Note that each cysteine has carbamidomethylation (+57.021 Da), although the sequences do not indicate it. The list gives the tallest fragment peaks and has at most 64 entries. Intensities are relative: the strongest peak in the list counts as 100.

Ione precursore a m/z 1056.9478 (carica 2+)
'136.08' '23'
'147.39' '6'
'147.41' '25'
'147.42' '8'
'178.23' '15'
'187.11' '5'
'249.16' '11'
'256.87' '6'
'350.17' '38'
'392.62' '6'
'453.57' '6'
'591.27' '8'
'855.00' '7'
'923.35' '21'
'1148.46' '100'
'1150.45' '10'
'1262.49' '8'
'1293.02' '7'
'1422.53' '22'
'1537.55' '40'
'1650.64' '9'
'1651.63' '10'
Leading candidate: SVYILDCNPQGCDQQCR [confident]
Modifications: only the fixed ones; Molecular formula: C84H133N27O31S3; Theoretical neutral mass: 2111.8823 Da; Bond coverage: 9 of 16; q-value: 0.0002; Source protein: Tenascin-like isoform X1 (LOC113507201, A0A7E5WYC5); Protein positions: 134-150; Observed mass: 2111.881 Da; Order not shown by the fragments: S1-V2, P9-Q10, G11-D13, Q14-R17
Explained peaks:
  136.08 imm Y
  187.11 b(2)+
  350.17 b(3)+
  591.27 y(4)+
  923.35 y(7)+
  1148.46 y(9)+
  1262.49 y(10)+
  1422.53 y(11)+
  1537.55 y(12)+
  1650.64 y(13)+
  1651.63 y(13)+ isotope

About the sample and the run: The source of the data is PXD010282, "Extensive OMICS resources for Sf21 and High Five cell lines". The study covers Spodoptera frugiperda and Trichoplusia ni. Sample conditions: strain: High Five; material: cells; extract: tryptic peptides, high pH reversed-phase prefractionated; method: MaxQuant Andromeda peak list, HCD FTMS. Proteins were subjected to digestion with trypsin. These are deconvoluted peaks, so an ion of higher charge, the precursor included, can appear at its 1+ m/z.